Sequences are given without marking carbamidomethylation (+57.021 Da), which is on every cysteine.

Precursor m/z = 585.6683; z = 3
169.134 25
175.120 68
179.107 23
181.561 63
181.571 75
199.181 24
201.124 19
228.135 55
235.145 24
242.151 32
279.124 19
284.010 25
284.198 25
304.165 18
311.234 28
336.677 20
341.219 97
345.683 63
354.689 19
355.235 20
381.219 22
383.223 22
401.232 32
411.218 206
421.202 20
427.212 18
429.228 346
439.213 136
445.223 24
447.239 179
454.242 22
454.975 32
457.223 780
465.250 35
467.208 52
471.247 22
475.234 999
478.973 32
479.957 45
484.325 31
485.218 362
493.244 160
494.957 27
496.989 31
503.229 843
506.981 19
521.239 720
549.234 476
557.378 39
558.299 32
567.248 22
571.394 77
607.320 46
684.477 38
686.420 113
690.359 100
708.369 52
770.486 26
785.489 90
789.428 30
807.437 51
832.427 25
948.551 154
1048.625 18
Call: HGIEK(ac)TVYVDK(ac)LIR (prob. 0.35)
Fragment ions: {"y1+": 175.12, "b5++": 304.17, "b6-H2O++": 345.68, "b6++": 354.69, "y4+": 571.39, "b5+": 607.32, "y5+": 686.42, "b6-H2O+": 690.36, "b6+": 708.37, "y6+": 785.49, "b7-H2O+": 789.43, "b7+": 807.44, "y7+": 948.55}

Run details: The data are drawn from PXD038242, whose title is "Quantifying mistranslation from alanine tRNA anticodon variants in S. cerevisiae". Biological source: Saccharomyces cerevisiae. Recorded for this sample: material: cells; medium: medium lacking leucine and uracil. Proteolysis was carried out with trypsin. Data were collected with HCD fragmentation on Orbitrap Eclipse.